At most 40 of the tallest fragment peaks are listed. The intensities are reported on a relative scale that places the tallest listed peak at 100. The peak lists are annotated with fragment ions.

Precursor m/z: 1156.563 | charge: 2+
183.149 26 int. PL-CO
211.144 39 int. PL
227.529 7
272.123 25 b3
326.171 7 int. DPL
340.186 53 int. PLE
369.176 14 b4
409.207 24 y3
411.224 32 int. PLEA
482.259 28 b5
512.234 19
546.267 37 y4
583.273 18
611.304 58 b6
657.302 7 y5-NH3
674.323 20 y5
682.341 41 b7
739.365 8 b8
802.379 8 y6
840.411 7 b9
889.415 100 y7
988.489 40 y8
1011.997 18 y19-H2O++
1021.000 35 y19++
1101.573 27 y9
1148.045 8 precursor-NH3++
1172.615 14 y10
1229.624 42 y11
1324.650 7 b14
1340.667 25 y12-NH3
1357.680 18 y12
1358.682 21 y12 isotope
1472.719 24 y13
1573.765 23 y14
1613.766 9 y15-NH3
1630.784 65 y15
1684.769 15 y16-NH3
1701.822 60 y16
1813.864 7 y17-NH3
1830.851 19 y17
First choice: VGDPLEAGTDQGALVSQQHFDK
Estimated probability: 0.99
Modifications: none; Share of listed intensity explained: 96%; Backbone bonds with an ion: 17 of 21; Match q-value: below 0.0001; Protein: 2-aminomuconic semialdehyde dehydrogenase (MXAN_0921, Q1DDU1); Neutral mass: 2311.111 Da

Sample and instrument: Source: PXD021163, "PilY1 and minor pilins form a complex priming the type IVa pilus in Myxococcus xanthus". In terms of species, the sample is from Myxococcus xanthus DK 1622. Experimental condition: strain: DK1622 derivative. Digestion was done with trypsin. Measurements were performed with Q Exactive as the instrument.